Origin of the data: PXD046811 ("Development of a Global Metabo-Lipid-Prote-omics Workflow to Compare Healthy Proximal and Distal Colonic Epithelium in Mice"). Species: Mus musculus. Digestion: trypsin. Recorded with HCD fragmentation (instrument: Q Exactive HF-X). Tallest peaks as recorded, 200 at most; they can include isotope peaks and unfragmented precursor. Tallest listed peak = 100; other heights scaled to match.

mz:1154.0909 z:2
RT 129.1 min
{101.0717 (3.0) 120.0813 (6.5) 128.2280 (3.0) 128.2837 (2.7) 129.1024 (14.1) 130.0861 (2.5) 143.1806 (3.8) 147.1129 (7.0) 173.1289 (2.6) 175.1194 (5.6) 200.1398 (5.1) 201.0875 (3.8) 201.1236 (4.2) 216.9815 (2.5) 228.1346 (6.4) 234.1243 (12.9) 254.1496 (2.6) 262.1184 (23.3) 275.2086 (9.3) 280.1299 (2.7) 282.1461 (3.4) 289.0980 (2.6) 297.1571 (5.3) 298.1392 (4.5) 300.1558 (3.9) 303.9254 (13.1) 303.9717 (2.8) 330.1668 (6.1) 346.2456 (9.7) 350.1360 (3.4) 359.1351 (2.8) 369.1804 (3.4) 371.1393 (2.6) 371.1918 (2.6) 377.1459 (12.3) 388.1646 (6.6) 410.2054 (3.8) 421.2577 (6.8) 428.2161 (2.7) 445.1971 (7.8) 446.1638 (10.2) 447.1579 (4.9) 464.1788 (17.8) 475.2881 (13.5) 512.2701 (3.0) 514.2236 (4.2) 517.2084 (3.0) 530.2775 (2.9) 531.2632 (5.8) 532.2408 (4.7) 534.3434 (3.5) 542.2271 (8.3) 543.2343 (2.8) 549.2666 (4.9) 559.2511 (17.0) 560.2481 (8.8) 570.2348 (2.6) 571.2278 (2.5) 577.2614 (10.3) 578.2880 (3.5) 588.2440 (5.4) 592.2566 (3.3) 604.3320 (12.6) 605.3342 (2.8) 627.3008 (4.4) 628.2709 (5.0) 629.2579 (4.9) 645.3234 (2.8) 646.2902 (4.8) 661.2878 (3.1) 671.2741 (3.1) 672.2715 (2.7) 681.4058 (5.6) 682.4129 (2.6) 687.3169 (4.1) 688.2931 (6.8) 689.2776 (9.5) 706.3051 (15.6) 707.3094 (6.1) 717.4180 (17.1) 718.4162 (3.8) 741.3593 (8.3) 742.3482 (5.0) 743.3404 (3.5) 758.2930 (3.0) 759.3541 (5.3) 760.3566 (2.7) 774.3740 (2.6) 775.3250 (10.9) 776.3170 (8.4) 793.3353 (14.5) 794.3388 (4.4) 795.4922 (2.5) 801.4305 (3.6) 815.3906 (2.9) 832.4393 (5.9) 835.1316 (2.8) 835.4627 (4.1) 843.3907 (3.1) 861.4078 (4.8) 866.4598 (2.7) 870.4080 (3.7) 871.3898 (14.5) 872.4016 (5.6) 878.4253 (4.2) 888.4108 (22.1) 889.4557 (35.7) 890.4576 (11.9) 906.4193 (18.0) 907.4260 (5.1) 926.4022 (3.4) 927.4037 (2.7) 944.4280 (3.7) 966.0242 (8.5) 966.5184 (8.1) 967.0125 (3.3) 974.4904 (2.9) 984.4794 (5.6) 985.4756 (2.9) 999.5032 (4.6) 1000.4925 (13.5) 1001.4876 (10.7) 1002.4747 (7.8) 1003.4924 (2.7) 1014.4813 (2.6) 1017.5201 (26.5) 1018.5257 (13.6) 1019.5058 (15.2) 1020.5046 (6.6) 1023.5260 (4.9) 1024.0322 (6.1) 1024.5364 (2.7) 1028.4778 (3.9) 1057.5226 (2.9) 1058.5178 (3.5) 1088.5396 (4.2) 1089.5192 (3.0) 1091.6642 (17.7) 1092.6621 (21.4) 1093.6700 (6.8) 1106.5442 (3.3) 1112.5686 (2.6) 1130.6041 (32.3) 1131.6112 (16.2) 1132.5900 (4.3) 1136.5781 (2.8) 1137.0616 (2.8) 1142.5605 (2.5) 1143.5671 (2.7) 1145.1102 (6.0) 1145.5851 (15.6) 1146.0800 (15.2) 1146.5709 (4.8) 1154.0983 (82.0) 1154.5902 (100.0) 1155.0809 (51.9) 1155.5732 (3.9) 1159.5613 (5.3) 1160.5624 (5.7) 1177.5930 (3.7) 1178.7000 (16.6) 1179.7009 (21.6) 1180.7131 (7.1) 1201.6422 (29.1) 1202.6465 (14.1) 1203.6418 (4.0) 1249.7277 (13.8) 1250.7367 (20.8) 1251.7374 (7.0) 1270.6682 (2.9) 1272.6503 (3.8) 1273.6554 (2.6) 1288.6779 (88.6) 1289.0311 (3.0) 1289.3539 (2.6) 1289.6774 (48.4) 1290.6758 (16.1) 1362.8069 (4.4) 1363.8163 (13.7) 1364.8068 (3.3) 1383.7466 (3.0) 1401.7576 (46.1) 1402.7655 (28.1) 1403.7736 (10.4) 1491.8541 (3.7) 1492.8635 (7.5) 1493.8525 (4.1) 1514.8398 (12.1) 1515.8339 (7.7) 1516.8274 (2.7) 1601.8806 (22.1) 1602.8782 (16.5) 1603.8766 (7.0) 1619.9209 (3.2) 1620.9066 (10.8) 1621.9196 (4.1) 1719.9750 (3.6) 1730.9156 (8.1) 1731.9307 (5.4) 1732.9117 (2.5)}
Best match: NFDSLESLISAIQGDIEEAKK
Confidence in the match: 99%
Monoisotopic mass: 2306.1642 Da
Mass error: +1.3 ppm
Bond coverage: 19 of 20
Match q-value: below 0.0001
Source protein: Riboflavin kinase (Rfk, Q8CFV9)
Protein's organism: Mus musculus
Precursor neutral mass: 2306.167 Da
Order taken from the database: N1-F2
Marked peaks:
147.1129	y1
275.2086	y2
346.2456	y3
475.2881	y4
604.3320	y5
717.4180	y6
832.4393	y7
889.4557	y8
1017.5201	y9
1130.6041	y10
1201.6422	y11
1288.6779	y12
1401.7576	y13
1514.8398	y14
1601.8806	y15
1730.9156	y16
966.0242	y18 2+
1023.5260	y19 2+
262.1184	b2
377.1459	b3
464.1788	b4
577.2614	b5
706.3051	b6
793.3353	b7
906.4193	b8
1019.5058	b9
1106.5442	b10
129.1024	y1-H2O
130.0861	y1-NH3
999.5032	y9-H2O
1000.4925	y9-NH3
1270.6682	y12-H2O
1383.7466	y13-H2O
359.1351	b3-H2O
446.1638	b4-H2O
559.2511	b5-H2O
688.2931	b6-H2O
689.2776	b6-NH3
775.3250	b7-H2O
776.3170	b7-NH3
888.4108	b8-H2O
1002.4747	b9-NH3
1089.5192	b10-NH3
1159.5613	b11-H2O
1272.6503	b12-H2O
234.1243	a2
549.2666	a5
878.4253	a8
1145.5851	precursor-NH3 2+
173.1289	internal SL-CO
200.1398	internal AK
201.0875	internal EA
201.1236	internal SL
330.1668	internal SLE
350.1360	internal FDS
101.0717	imm. Q
120.0813	imm. F
605.3342	y5 isotope
707.3094	b6 isotope
718.4162	y6 isotope
794.3388	b7 isotope
890.4576	y8 isotope
907.4260	b8 isotope
966.5184	y18 2+ isotope
967.0125	y18 2+ 2nd isotope
1001.4876	y9-NH3 isotope
1018.5257	y9 isotope
1020.5046	b9 isotope
1024.0322	y19 2+ isotope
1024.5364	y19 2+ 2nd isotope
1131.6112	y10 isotope
1146.0800	precursor-NH3 2+ isotope
1160.5624	b11-H2O isotope
1202.6465	y11 isotope
1203.6418	y11 2nd isotope
1273.6554	b12-H2O isotope
1289.6774	y12 isotope
1290.6758	y12 2nd isotope
1402.7655	y13 isotope
1403.7736	y13 2nd isotope
1515.8339	y14 isotope
1516.8274	y14 2nd isotope
1602.8782	y15 isotope
1603.8766	y15 2nd isotope
1731.9307	y16 isotope